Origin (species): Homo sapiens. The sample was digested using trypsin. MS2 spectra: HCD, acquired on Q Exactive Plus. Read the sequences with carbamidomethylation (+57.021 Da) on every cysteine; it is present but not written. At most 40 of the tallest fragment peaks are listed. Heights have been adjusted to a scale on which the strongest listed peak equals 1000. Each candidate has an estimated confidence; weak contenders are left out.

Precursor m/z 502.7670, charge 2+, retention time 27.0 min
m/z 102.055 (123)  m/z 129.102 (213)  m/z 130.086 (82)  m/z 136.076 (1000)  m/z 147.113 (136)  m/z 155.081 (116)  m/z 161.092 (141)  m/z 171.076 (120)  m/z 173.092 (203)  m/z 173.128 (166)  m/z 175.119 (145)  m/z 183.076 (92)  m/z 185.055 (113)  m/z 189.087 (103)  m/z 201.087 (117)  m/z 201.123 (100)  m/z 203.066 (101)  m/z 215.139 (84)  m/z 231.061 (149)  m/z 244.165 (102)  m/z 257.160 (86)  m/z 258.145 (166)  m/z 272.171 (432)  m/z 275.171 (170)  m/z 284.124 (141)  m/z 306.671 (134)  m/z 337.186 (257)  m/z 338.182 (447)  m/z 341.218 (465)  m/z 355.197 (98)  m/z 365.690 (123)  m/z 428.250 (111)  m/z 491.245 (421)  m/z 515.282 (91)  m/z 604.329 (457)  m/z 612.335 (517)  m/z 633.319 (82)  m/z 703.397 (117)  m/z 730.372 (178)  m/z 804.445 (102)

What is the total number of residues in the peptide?
The peptide is 9 residues long.

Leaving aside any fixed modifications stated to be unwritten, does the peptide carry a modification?
No, nothing to report.

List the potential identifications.
- EATVISEQK, 99%

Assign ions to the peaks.
102.055 a1
129.102 y1-18
130.086 y1-17
147.113 y1
173.092 a2
183.076 b2-18
201.087 b2
257.160 y2-18
258.145 y2-17
275.171 y2
284.124 b3-18
491.245 y4
604.329 y5
703.397 y6
804.445 y7
Probable second peptide in the scan: DDYPSSPPK (2+, m/z 503.23): b2 231.061, y2 244.165, y3 341.218, y4 428.250, y5 515.282, y6 612.335